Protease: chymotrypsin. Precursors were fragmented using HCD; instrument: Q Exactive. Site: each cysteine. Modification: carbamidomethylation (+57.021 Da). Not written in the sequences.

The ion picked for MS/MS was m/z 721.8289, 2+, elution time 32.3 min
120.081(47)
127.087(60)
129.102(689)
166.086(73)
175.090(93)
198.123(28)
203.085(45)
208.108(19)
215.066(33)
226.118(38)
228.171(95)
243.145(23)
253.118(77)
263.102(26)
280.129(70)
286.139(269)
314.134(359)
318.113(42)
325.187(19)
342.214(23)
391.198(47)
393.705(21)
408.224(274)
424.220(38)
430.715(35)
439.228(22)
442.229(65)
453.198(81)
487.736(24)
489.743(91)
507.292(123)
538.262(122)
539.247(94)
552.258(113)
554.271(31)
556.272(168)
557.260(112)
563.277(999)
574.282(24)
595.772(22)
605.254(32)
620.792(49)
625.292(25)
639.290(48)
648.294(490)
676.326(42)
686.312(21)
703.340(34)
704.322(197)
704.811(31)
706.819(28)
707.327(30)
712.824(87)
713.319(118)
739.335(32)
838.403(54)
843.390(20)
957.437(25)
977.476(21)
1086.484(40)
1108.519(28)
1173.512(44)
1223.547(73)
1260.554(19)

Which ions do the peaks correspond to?
  120.081 imm(F)
  166.086 y1
  175.090 a2
  203.085 b2
  253.118 y2
  318.113 b3
  430.715 b7++
  487.736 b8++
  552.258 b9++
  554.271 y9-H2O++
  563.277 y9++
  595.772 b10++
  605.254 b5
  620.792 y10++
  639.290 b11++
  676.326 a6
  686.312 y11++
  704.322 b6
  712.824 p-H2O++
  713.319 p-NH3++
  739.335 y6
  838.403 y7
  843.390 b7-NH3
  957.437 b8-NH3
  977.476 y8-NH3
  1086.484 b9-NH3
  1108.519 y9-NH3
  1173.512 b10-NH3
  1223.547 y10-NH3
  1260.554 b11-NH3

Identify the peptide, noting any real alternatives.
- AMDMRVRNESSF	0.99

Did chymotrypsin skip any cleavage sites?
Zero missed sites.

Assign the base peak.
The ion observed at m/z 563.277 is y9++. It represents the last 9 residues (MRVRNESSF), charge 2+.

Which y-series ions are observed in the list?
y1, y2, y6, y7, y9, y10 and y11.

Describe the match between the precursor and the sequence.
Calculated m/z 721.8294 implies an error of -0.7 ppm.